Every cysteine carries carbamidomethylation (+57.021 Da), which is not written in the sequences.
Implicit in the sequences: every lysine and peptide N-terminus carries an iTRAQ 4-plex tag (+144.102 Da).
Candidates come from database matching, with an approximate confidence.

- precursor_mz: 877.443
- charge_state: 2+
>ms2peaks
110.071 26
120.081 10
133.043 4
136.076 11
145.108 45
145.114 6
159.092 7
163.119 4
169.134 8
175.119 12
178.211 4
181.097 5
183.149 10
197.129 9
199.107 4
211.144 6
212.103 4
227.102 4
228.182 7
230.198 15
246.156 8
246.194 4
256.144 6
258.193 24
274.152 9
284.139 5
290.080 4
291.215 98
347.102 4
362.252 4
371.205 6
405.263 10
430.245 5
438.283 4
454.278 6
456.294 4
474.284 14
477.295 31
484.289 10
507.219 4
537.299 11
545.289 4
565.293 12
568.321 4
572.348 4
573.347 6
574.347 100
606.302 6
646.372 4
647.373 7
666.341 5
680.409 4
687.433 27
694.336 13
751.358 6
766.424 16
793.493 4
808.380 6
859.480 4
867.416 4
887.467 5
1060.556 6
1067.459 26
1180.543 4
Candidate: LFCEGGSGDLPWK, 99%
Chemical formula: C74[13C]6H120N18[15N]2O22S | Theoretical neutral mass: 1752.8749 Da | Intensity explained: 67% | Bond coverage: 11 of 12 | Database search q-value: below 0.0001 | Protein: Disintegrin and metalloproteinase domain-containing protein 28 (Adam28, Q9JLN6) | Position in protein: 567-579 | Taxon: Mus musculus | Neutral mass: 1752.871 Da
Labelled peaks:
- 291.22: y1
- 477.30: y2
- 574.35: y3
- 687.43: y4
- 859.48: y6
- 430.25: y6++
- 1060.56: y9
- 258.19: b1
- 405.26: b2
- 565.29: b3
- 694.34: b4
- 751.36: b5
- 808.38: b6
- 1067.46: b9
- 1180.54: b10
- 230.20: a1
- 537.30: a3
- 666.34: a4
- 183.15: int. LP-CO
- 211.14: int. LP
- 256.14: int. PW-CO
- 284.14: int. PW
- 290.08: int. CE
- 347.10: int. CEG
- 120.08: F immonium
- 133.04: C(cam) immonium
- 159.09: W immonium
- 145.11: whole tag

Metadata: The sample was taken from Mus musculus. The sample: material: sperm; itraq mix: Cmtm4 knockout and wild type. Proteins were subjected to digestion with trypsin. Instrument | Q Exactive.